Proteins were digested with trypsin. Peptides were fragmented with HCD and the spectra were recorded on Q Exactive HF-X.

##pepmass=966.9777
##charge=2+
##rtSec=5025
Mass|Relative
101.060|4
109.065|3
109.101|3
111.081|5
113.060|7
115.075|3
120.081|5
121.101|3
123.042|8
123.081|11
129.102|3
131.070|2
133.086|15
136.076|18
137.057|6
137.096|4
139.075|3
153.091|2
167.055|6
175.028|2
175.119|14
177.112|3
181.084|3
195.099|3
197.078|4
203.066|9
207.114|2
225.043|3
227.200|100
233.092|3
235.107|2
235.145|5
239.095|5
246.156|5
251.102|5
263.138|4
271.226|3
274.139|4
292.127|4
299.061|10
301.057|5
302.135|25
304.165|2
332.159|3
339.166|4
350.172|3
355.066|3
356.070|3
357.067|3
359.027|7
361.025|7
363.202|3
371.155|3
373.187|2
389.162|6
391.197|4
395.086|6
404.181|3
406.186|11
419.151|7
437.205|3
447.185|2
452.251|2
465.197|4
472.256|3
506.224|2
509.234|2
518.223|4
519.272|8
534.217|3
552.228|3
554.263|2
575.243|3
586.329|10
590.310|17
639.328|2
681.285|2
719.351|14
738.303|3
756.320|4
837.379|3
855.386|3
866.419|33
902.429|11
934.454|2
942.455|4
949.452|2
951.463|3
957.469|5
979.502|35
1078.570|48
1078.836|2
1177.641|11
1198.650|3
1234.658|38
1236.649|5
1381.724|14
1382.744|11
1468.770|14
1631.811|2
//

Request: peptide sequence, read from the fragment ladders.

Precursor at m/z 966.9777 and 2+, hence neutral mass 1931.941 Da.

Series: y; read from: C-terminus; start: water plus a proton (19.018):
y1 175.119: +156.101 = R
y2 246.156: +71.037 = A
y3 406.186: +160.030 = C(+57.02)
y4 519.272: +113.086 = L/I
y5 590.310: +71.038 = A
y6 719.351: +129.041 = E
y7 866.419: +147.068 = F
y8 979.502: +113.083 = L/I
y9 1078.570: +99.068 = V
y10 1177.641: +99.071 = V
y11 1234.658: +57.017 = G
y12 1381.724: +147.066 = F
y13 1468.770: +87.046 = S
From the last y ion up to MH+: 464.18 = a gap that this step does not resolve

b ions: N-terminus first, starting mass one proton (1.007):
b2 203.066: +202.059 = a gap that fits A + M, or D + S (order open)
b3 302.135: +99.069 = V
b4 465.197: +163.062 = Y
b5 552.228: +87.031 = S
b7 756.320: +204.092 = a gap that fits F + G (order open)
b8 855.386: +99.066 = V

Reading, N- to C-terminus: {202.059}VYSFGVVLFEALC(+57.02)AR (unresolved stretches are given as masses). Leu and Ile weigh the same, so both are written L.

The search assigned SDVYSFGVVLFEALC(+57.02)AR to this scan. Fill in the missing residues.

The gap of 202.059 is SD, calculated 202.059.
The whole peptide comes to 1931.945 Da, against 1931.941 measured.

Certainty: very strong
Fragment assignments: 175.119 -> y1, 246.156 -> y2, 406.186 -> y3, 519.272 -> y4, 590.310 -> y5, 719.351 -> y6, 866.419 -> y7, 979.502 -> y8, 1078.570 -> y9, 1177.641 -> y10, 1234.658 -> y11, 1381.724 -> y12, 1468.770 -> y13, 1631.811 -> y14, 203.066 -> b2, 302.135 -> b3, 465.197 -> b4, 552.228 -> b5, 756.320 -> b7, 855.386 -> b8, 389.162 -> y3-NH3, 447.185 -> b4-H2O, 534.217 -> b5-H2O, 681.285 -> b6-H2O, 738.303 -> b7-H2O, 837.379 -> b8-H2O, 274.139 -> a3, 437.205 -> a4, 207.114 -> internal SF-CO, 233.092 -> internal YS-H2O, 235.107 -> internal SF, 235.145 -> internal VY-CO, 251.102 -> internal YS, 263.138 -> internal VY, 292.127 -> internal SFG, 304.165 -> internal FGV, 332.159 -> internal VYS-H2O, 350.172 -> internal VYS, 391.197 -> internal SFGV, 120.081 -> imm. F, 136.076 -> imm. Y